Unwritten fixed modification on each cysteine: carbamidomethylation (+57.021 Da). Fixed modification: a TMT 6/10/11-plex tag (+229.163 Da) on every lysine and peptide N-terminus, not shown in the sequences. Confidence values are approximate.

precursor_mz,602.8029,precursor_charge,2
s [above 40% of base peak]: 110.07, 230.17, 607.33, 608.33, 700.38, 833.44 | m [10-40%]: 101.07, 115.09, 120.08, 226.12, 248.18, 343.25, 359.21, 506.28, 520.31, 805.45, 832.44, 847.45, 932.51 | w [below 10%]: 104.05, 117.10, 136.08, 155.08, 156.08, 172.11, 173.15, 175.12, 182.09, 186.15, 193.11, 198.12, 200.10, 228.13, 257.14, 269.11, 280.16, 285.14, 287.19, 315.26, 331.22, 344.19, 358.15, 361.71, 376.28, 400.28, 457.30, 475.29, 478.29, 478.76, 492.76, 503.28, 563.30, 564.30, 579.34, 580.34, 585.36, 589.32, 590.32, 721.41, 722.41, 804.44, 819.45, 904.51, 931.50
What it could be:
* GLGQDFHMA	more likely than not, 75%
Measured neutral mass: 1203.591 Da
Fragment matches: y3 358.15, b1 287.19, b2 400.28, b3 457.30, b4 585.36, b5 700.38, b6 847.45, b7++ 492.76, a6 819.45, Q immonium 101.07, M immonium 104.05, H immonium 110.07, F immonium 120.08, whole tag 230.17

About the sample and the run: Sample origin: Canis lupus familiaris. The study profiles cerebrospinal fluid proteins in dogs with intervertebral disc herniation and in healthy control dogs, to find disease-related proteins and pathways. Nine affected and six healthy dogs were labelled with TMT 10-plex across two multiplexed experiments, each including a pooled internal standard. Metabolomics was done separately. The sample: material: cerebrospinal fluid; multiplexed groups: intervertebral disc herniation and healthy control, with pooled internal standard. The peptides come from proteins digested with trypsin. The spectra were recorded on Q Exactive Plus.